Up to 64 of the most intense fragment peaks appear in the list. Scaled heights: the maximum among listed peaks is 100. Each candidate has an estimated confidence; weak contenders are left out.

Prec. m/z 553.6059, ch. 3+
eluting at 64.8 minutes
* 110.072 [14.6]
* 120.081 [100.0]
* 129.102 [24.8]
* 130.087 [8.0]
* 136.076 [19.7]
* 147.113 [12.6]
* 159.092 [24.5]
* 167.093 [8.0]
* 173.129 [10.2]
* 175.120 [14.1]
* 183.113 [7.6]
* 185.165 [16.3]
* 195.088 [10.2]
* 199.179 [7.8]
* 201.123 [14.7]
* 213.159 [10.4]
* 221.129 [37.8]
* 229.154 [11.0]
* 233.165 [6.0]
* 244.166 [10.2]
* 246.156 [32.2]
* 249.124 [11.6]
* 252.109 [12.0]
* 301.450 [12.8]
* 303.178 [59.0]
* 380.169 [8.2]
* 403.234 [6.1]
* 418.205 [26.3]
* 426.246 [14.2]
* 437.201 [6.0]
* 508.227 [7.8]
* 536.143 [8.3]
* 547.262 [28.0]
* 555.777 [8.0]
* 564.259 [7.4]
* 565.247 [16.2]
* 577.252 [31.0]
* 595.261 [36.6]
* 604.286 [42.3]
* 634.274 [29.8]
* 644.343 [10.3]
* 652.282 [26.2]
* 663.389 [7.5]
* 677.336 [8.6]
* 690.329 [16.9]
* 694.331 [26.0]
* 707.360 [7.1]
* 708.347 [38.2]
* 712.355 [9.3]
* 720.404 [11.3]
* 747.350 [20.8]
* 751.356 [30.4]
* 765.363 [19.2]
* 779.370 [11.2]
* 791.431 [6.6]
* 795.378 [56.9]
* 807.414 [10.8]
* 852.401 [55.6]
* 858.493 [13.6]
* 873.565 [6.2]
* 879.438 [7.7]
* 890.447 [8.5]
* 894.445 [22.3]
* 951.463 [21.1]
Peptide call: GHGAGGASIVTFWD(+57.02)AR, medium
Explained peaks:
- 175.120: y1
- 246.156: y2
- 418.205: y3
- 604.286: y4
- 751.356: y5
- 852.401: y6
- 951.463: y7
- 195.088: b2
- 252.109: b3
- 380.169: b5
- 508.227: b7
- 595.261: b8
- 708.347: b9
- 807.414: b10
- 577.252: b8-H2O
- 690.329: b9-H2O
- 890.447: b11-H2O
- 167.093: a2
- 173.129: int. SI-CO
- 183.113: int. SI-H2O
- 185.165: int. IV-CO
- 201.123: int. SI
- 213.159: int. IV
- 221.129: int. TF-CO
- 249.124: int. TF
- 110.072: immonium H
- 120.081: immonium F
- 159.092: immonium W

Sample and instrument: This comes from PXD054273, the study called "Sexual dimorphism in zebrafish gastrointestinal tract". Derived from Danio rerio. Recorded for this sample: material: gastrointestinal tract. Proteins were subjected to digestion with trypsin. The instrument in this experiment was Q Exactive HF; ions were fragmented by HCD.